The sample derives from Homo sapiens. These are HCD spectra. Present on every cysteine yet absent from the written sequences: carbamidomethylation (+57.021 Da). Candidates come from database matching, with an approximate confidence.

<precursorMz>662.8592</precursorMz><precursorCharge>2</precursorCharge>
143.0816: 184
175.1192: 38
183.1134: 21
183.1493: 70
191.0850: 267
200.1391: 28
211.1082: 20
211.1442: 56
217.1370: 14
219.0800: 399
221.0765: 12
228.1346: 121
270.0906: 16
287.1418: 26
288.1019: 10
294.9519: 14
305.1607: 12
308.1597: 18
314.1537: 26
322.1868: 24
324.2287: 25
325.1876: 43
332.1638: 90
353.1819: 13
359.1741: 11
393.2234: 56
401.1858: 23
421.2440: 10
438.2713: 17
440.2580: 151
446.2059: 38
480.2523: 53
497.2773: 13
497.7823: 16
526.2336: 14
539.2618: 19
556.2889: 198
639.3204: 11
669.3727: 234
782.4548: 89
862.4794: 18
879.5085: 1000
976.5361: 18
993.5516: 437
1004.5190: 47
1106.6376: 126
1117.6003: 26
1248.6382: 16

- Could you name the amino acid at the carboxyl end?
  R, that is, arginine.

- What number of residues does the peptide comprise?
  The peptide is 11 residues long.

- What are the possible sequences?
  SMINPIIYAFR
Estimated confidence: 99%
Close rivals: none

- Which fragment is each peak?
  {"y1": 175.1192, "y2": 322.1868, "y3": 393.2234, "y4": 556.2889, "y5": 669.3727, "y6": 782.4548, "y7": 879.5085, "y7^2": 440.2580, "y8": 993.5516, "y8^2": 497.2773, "y9": 1106.6376, "b2": 219.0800, "b3": 332.1638, "b4": 446.2059, "y2-NH3": 305.1607, "y4-NH3": 539.2618, "y7-NH3": 862.4794, "b3-H2O": 314.1537, "b5-NH3": 526.2336, "b6-NH3": 639.3204, "a2": 191.0850, "int(PI-CO)": 183.1493, "int(IN-CO)": 200.1391, "int(PI)": 211.1442, "int(IN)": 228.1346, "int(PII)": 324.2287, "int(INP)": 325.1876, "int(MIN)": 359.1741, "int(INPI)": 438.2713, "y8^2 isotope": 497.7823}